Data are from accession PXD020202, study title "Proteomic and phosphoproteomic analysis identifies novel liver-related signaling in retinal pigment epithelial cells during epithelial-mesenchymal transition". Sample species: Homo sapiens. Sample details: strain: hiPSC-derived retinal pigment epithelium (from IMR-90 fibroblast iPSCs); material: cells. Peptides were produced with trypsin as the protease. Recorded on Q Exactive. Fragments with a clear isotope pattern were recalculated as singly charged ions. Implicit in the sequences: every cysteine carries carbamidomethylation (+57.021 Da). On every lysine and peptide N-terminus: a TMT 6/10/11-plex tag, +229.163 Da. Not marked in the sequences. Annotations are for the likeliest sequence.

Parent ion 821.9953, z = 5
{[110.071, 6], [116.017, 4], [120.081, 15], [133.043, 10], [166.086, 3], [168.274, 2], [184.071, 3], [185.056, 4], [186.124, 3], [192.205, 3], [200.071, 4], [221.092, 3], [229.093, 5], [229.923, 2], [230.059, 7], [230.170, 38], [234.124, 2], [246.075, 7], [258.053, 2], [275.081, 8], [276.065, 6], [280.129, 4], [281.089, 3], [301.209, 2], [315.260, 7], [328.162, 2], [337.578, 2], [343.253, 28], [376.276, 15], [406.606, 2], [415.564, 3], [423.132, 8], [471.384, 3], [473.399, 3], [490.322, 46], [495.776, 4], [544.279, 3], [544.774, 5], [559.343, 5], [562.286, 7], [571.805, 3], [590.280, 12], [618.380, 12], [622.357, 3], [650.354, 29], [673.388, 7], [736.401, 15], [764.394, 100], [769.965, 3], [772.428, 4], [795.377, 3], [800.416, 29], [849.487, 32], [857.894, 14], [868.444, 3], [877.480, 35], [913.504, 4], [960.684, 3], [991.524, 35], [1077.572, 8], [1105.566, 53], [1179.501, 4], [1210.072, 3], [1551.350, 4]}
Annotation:
- 110.071: imm H
- 120.081: imm F
- 133.043: imm C(cam)
- 230.170: whole tag
- 301.209: b1
- 376.276: y1
- 490.322: y2
- 562.286: a3
- 590.280: b3
- 618.380: y3
- 772.428: a5
- 800.416: b5
- 857.894: b12^2
- 913.504: b6
Call: ACEPIIQNFCHDVADNQIDSGDLMECLIQNK - 90%
Modified residues: only the fixed ones; Explained intensity: 30%; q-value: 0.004; Taxon: Homo sapiens; Stretches of unproven order: C2-E3, P4-I5, Q7-D12, V13-I28